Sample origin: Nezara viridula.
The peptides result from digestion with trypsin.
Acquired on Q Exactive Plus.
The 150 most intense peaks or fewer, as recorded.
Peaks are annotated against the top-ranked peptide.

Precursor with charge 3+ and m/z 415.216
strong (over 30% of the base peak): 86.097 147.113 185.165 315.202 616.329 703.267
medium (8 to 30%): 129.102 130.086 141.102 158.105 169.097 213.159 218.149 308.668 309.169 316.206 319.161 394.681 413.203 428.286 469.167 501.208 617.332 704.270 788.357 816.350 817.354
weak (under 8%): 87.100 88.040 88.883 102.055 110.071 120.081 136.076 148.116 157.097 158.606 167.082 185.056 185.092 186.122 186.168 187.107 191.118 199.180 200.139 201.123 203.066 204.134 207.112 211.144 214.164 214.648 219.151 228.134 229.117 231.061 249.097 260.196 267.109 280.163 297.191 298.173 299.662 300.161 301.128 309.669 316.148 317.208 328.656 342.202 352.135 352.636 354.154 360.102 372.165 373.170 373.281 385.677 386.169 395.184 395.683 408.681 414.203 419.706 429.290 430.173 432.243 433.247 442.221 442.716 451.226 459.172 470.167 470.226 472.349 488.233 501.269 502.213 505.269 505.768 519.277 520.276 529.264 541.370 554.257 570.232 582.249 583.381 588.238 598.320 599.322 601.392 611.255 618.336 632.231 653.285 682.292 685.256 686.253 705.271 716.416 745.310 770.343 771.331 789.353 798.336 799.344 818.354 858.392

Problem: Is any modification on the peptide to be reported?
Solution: No, there is none to report.

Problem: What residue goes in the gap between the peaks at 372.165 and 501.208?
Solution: The peaks are 129.043 apart, matching glutamate (E) with residue mass 129.043.

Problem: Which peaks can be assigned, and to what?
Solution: 147.113 is y1, 218.149 is y2, 315.202 is y3, 158.105 is y3 2+, 428.286 is y4, 214.648 is y4 2+, 541.370 is y5, 505.269 is y9 2+, 372.165 is b3, 501.208 is b4, 588.238 is b5, 703.267 is b6, 352.135 is b6 2+, 816.350 is b7, 408.681 is b7 2+, 129.102 is y1-H2O, 130.086 is y1-NH3, 200.139 is y2-H2O, 201.123 is y2-NH3, 297.191 is y3-H2O, 298.173 is y3-NH3, 354.154 is b3-H2O, 570.232 is b5-H2O, 685.256 is b6-H2O, 798.336 is b7-H2O, 207.112 is a2, 788.357 is a7, 141.102 is int PA-CO, 169.097 is int PA, 185.056 is int SD-H2O, 203.066 is int SD, 211.144 is int LP, 229.117 is int DL, 249.097 is int HE-H2O, 267.109 is int HE, 301.128 is int YH, 316.148 is int SDL, 342.202 is int DLL, 430.173 is int YHE, 469.167 is int HESD, 86.097 is imm L/I, 88.040 is imm D, 102.055 is imm E, 110.071 is imm H, 136.076 is imm Y, 87.100 is imm L/I isotope, 148.116 is y1 isotope, 158.606 is y3 2+ isotope, 219.151 is y2 isotope, 316.206 is y3 isotope, 317.208 is y3 2nd isotope, 352.636 is b6 2+ isotope, 373.170 is b3 isotope, 429.290 is y4 isotope, 470.167 is int HESD isotope, 502.213 is b4 isotope, 505.768 is y9 2+ isotope, 704.270 is b6 isotope, 705.271 is b6 2nd isotope, 799.344 is b7-H2O isotope, 817.354 is b7 isotope, 818.354 is b7 2nd isotope

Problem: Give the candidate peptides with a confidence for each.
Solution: AYHESDLLPAK (99%)

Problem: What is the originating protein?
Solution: Uncharacterized protein (NEZAVI_LOCUS11863, A0A9P0HK59), residues 48 to 58.

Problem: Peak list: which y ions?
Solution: y1, y2, y3, y4, y5 and y9.

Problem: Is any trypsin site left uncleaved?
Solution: No missed sites.